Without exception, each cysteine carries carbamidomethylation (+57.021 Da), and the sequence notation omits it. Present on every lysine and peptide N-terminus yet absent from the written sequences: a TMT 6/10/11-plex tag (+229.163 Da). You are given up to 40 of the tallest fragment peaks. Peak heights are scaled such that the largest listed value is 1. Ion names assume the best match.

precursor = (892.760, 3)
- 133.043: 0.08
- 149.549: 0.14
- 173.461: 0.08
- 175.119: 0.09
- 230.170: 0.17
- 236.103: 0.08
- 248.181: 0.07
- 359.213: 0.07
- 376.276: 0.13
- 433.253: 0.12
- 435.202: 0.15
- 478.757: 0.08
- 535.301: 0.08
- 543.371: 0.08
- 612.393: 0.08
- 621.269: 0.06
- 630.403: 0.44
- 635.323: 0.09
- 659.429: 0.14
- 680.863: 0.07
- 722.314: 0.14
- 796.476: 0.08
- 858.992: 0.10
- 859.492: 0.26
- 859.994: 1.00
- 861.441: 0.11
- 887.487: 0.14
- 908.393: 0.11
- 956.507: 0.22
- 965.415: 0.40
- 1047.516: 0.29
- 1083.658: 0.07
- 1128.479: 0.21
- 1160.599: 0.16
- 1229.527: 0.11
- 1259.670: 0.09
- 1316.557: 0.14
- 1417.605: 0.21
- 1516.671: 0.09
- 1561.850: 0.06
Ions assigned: y(1) +R at 175.119, y(3) +ME at 435.202, y(5) +AN(deam) at 621.269, y(6) +T at 722.314, y(7) +W at 908.393, y(8) +G at 965.415, y(9) +Y at 1128.479, y(10) +T at 1229.527, y(11) +S at 1316.557, y(12) +T at 1417.605, y(13) +V at 1516.671, b(3) +LVT at 543.371, b(4) +S at 630.403, b(6) +PC at 887.487, b(7) +C at 1047.516, b(8) +I at 1160.599, b(9) +V at 1259.670, b(4)-H2O at 612.393, a(6) at 859.492, immonium C(cam) at 133.043, tag ion at 230.170
Potential peptides:
  LVTSPCCIVTSTYGWTAN(deam)MER [confident, 98%]
Calculated mass: 2675.2596 Da
Backbone bonds with an ion: 15 of 20
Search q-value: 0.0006
Observed mass: 2675.258 Da
Residues the ladder does not order: L1-T3, P5-C6, A17-N18, M19-E20

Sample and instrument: Origin (species): Homo sapiens. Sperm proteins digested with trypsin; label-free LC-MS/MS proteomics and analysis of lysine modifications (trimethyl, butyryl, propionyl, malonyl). The sample: material: sperm from semen; clinical group: normal. Digestion was done with trypsin. MS instrument: Orbitrap Fusion | fragmentation: HCD.